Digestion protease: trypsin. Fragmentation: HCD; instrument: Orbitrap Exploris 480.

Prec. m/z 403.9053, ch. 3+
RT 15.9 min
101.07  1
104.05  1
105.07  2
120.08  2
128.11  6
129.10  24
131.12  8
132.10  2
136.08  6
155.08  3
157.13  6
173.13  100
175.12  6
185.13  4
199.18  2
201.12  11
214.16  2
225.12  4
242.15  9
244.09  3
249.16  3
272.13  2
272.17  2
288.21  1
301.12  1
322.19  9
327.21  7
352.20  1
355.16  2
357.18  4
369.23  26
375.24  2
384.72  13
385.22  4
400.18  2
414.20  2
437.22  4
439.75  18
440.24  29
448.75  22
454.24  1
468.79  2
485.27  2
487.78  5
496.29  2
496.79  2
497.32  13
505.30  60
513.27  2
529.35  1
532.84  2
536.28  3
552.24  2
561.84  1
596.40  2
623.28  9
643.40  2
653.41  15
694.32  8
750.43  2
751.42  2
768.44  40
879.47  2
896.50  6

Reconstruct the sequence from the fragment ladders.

Precursor neutral mass is 1208.694 Da (m/z 403.9053, charge state 3+).

y ions read from the C-terminal end; the starting point is water plus a proton (19.018):
y1 175.12: +156.10 = R
y2 272.17: +97.05 = P
y3 369.23: +97.06 = P
y4 497.32: +128.09 = K
y5 596.40: +99.08 = V
y6 653.41: +57.01 = G
y7 768.44: +115.03 = D
y8 896.50: +128.06 = Q
Taking the last y ion from MH+ leaves 313.20 = a gap of unknown composition

Together the steps give [313.20 Da]QDGVKPPR, with each open stretch written as its mass.

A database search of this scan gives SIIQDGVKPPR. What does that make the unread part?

SII weighs 313.200, for the gap of 313.20.
The peptide's calculated mass is 1208.688 Da.

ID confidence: 99%
Explained peaks:
101.07	immonium Q
173.13	a2
175.12	y1
201.12	b2
214.16	internal IQ-28
242.15	internal IQ
244.09	internal QD
249.16	y4^2
272.13	internal DGV
272.17	y2
301.12	internal QDG
327.21	y6^2
352.20	y3-17
357.18	internal IQD
369.23	y3
384.72	y7^2
400.18	internal QDGV
414.20	internal IQDG
439.75	y8-18^2
440.24	y8-17^2
448.75	y8^2
496.29	y9-18^2
496.79	y9-18^2 iso1
497.32	y4
505.30	y9^2
561.84	y10^2
596.40	y5
653.41	y6
750.43	y7-18
751.42	y7-17
768.44	y7
879.47	y8-17
896.50	y8